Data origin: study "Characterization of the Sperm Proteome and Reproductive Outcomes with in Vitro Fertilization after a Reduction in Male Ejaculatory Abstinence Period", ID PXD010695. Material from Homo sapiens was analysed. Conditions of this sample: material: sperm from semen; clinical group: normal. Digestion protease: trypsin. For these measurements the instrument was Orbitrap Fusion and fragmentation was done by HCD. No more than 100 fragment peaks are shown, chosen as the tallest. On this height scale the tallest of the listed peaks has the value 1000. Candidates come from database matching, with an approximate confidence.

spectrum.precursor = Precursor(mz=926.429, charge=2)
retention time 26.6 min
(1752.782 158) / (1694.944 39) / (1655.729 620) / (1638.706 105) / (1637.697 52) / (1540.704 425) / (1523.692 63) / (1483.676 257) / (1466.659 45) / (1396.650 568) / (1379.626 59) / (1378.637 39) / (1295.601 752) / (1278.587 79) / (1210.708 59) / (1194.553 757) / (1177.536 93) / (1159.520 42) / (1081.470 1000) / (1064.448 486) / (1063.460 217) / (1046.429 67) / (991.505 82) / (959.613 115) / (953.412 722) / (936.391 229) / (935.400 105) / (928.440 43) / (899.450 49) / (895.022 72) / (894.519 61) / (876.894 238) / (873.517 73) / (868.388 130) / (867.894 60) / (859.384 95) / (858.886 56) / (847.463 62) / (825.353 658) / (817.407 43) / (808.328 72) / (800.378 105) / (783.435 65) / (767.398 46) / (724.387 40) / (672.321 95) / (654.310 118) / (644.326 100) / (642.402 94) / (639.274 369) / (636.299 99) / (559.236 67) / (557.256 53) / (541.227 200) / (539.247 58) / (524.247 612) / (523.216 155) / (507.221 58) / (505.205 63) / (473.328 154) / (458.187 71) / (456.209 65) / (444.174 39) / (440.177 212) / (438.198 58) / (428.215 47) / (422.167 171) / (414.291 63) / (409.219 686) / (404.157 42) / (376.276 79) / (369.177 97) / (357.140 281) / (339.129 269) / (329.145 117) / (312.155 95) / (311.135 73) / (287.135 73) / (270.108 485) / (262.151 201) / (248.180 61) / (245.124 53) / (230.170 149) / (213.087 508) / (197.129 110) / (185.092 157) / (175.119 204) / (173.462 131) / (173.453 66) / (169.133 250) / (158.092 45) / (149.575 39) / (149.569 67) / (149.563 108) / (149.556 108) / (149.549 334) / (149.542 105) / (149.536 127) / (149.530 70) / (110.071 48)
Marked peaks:
158.092,y1-NH3+
169.133,a2+
175.119,y1+
185.092,int(PD-CO)
197.129,b2+
213.087,int(PD)
245.124,y2-NH3+
262.151,y2+
270.108,int(PDG)
312.155,b3+
357.140,int(PDGS)
369.177,b4+
409.219,y3+
428.215,a5+
438.198,b5-H2O+
456.209,b5+
458.187,int(PDGST)
507.221,y4-NH3+
524.247,y4+
539.247,b6-H2O+
557.256,b6+
559.236,int(PDGSTT)
639.274,y5+
808.328,y6-NH3+
825.353,y6+
867.894,y15-H2O++
868.388,y15-NH3++
876.894,y15++
899.450,b9+
935.400,y7-H2O+
936.391,y7-NH3+
953.412,y7+
1063.460,y8-H2O+
1064.448,y8-NH3+
1081.470,y8+
1177.536,y9-NH3+
1194.553,y9+
1295.601,y10+
1378.637,y11-H2O+
1379.626,y11-NH3+
1396.650,y11+
1466.659,y12-NH3+
1483.676,y12+
1540.704,y13+
1638.706,y14-NH3+
1655.729,y14+
1752.782,y15+
Suggested sequence: VPDGSTTLQQWDDFSR (very strong, 99%)
Mods: none | Formula: C80H118N22O29 | Calculated monoisotopic mass: 1850.8435 Da | Cleavages seen: 15 of 15 | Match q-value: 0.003 | Source protein: Tektin-2 (TEKT2, Q9UIF3) | Organism: Homo sapiens | Order not shown by the fragments: none